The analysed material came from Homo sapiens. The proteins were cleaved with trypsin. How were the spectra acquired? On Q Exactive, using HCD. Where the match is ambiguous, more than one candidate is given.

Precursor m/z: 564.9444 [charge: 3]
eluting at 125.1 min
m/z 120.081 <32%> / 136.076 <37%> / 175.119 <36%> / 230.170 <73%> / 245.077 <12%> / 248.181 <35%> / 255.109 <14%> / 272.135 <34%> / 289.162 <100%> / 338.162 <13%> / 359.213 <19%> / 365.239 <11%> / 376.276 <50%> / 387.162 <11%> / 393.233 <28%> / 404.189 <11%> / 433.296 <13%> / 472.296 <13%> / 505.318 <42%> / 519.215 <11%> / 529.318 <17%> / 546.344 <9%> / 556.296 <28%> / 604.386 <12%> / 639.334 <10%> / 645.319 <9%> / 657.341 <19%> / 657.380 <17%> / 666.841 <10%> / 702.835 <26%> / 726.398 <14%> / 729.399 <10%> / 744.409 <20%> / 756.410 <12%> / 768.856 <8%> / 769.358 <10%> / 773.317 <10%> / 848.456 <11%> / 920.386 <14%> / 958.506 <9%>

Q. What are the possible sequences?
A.
#1 [TMT6plex]-YYTVFDRDN[Deamidated]NR	very strong, 99%

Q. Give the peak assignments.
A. 120.08 imm F, 136.08 imm Y, 175.12 y1, 230.17 tag ion, 272.14 y2-NH3, 289.16 y2, 338.16 y5++, 365.24 a1, 387.16 y3-NH3, 393.23 b1, 404.19 y3, 519.22 y4, 556.30 b2, 639.33 b3-H2O, 645.32 b8++, 657.34 b3, 702.84 b9++, 756.41 b4, 773.32 y6-NH3, 920.39 y7-NH3